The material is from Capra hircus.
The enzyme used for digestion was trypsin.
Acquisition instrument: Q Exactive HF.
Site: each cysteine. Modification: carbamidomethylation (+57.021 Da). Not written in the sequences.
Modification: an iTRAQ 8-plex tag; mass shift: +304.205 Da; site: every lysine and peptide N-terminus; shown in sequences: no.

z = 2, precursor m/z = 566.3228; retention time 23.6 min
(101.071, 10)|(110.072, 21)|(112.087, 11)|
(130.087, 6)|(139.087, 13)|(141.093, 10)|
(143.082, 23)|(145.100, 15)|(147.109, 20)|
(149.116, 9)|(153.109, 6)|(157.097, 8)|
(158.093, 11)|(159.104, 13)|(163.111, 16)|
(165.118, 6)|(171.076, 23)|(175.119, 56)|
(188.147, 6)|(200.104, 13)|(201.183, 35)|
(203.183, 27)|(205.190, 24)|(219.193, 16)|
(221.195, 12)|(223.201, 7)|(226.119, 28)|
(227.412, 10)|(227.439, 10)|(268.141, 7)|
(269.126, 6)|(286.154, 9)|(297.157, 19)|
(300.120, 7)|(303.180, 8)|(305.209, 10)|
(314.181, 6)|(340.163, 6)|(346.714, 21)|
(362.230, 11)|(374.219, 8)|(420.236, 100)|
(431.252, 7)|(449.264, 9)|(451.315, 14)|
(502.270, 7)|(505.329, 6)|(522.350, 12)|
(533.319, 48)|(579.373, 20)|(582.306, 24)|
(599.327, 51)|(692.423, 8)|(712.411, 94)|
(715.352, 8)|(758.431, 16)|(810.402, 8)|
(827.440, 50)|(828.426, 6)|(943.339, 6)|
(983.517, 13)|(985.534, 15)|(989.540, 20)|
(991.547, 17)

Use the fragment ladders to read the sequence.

The precursor ion at m/z 566.3228 carries charge 2+, so its neutral mass is 1130.631 Da.

y ions, from the C-terminus, starting at water plus a proton (19.018):
y1 175.119: +156.101 = R
y2 303.180: +128.061 = Q
y3 374.219: +71.039 = A
y4 502.270: +128.051 = Q
y5 599.327: +97.057 = P
y6 712.411: +113.084 = L/I
What is left from the last y ion to MH+: 419.23 = D with the terminal +304.21

b series, N-terminal residue first, counted from a proton (1.007):
b1 420.236: +419.229 = D with the terminal +304.21
b2 533.319: +113.083 = L/I
b4 758.431: +225.112 = a gap that fits P + Q (order open)
Remaining mass between the last b ion and MH+ - H2O: 355.20 = an open gap

Record: peptide DLPQAQR, matched; mass 1130.635 Da, calculated. These steps cannot tell L from I.

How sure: high, 99%
Peaks accounted for: 101.071 immonium Q; 112.087 immonium R-NH3; 158.093 y1-NH3; 175.119 y1; 286.154 y2-NH3; 297.157 int PQA; 303.180 y2; 374.219 y3; 420.236 b1; 502.270 y4; 505.329 a2; 533.319 b2; 582.306 y5-NH3; 599.327 y5; 712.411 y6; 758.431 b4